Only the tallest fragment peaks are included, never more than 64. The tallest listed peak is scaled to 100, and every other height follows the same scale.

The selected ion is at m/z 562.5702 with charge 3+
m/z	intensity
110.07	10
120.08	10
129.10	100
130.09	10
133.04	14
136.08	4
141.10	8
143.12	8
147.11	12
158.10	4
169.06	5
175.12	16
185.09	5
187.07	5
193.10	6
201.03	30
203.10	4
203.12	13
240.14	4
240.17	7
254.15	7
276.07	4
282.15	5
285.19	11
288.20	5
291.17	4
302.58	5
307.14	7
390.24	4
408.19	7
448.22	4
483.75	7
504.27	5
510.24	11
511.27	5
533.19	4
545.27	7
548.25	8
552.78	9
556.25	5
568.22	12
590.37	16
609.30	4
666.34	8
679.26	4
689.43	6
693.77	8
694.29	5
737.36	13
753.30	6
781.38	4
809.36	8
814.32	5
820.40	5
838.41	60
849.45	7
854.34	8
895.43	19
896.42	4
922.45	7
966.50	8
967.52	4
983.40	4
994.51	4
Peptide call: EGIC[Carbamidomethyl]DKETGQC[Carbamidomethyl]TC[Carbamidomethyl]K (99%)
PTMs: carbamidomethylation on C4, carbamidomethylation on C11 and carbamidomethylation on C13 | Mass error: +1.9 ppm | Intensity explained: 35% | Cleavages seen: 10 of 13 | From protein: Laminin subunit alpha (GEV33_008053, A0A8J6HHA1)
Fragment assignments:
129.10	y1-H2O
130.09	y1-NH3
133.04	imm(C(cam))
147.11	y1
169.06	b2-H2O
187.07	b2
282.15	b3-H2O
307.14	y2
408.19	y3
556.25	y9++
568.22	y4
679.26	y5-NH3
693.77	y11++
753.30	y6
814.32	b7-H2O
854.34	y7
983.40	y8

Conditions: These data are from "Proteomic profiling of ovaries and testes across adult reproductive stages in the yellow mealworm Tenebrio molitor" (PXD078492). Sample source (organism): Tenebrio molitor. Gonad proteins digested to peptides; EASY-nLC 1200 with C18 trap and 15 cm analytical column, 120-min gradient, Q Exactive HF, data-dependent acquisition. The sample: material: ovary; time: 1 days post-eclosion. Digestion protease: trypsin. Measured on Q Exactive HF (HCD).